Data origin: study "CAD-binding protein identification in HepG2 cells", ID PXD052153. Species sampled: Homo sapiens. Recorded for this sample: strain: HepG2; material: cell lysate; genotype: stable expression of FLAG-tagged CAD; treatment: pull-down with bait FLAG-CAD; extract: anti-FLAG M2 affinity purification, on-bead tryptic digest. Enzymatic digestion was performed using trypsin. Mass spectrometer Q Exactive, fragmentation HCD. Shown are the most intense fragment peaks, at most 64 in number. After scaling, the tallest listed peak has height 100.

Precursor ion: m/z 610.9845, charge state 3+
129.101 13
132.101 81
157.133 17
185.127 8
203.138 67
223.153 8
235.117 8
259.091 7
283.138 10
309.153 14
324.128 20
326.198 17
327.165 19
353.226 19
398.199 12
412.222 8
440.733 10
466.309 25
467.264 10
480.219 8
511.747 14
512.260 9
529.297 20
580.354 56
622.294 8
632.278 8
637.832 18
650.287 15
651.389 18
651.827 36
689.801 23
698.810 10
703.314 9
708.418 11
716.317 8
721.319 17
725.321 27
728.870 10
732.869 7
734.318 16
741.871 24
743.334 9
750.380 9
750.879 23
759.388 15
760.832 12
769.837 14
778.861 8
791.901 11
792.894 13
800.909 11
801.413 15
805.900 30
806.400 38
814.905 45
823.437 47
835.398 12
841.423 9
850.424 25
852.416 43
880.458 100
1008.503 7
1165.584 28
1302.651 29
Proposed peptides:
1. RPVINAGDGVGEHPTQAL, 99%
PTMs: none | Calculated monoisotopic mass: 1829.9384 Da | Explained intensity: 68% | Bonds covered: 13 of 17 | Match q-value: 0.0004 | Protein's organism: Homo sapiens | Observed mass: 1829.932 Da
Assignments:
ion	m/z
y1	132.10
y2	203.14
y5	529.30
y7 2+	398.20
y8	852.42
y10	1008.50
b3	353.23
b4	466.31
b5	580.35
b6	651.39
b6 2+	326.20
b8	823.44
b8 2+	412.22
b9	880.46
b9 2+	440.73
b12	1165.58
b13	1302.65
b13 2+	651.83
b15 2+	750.88
b16 2+	814.91
b17 2+	850.42
y2-H2O	185.13
b15-H2O 2+	741.87
b16-H2O 2+	805.90
b17-H2O 2+	841.42
int HP	235.12
int PTQ-H2O	309.15
int GEH	324.13
int PTQ	327.17
b16-H2O 2+ 13C	806.40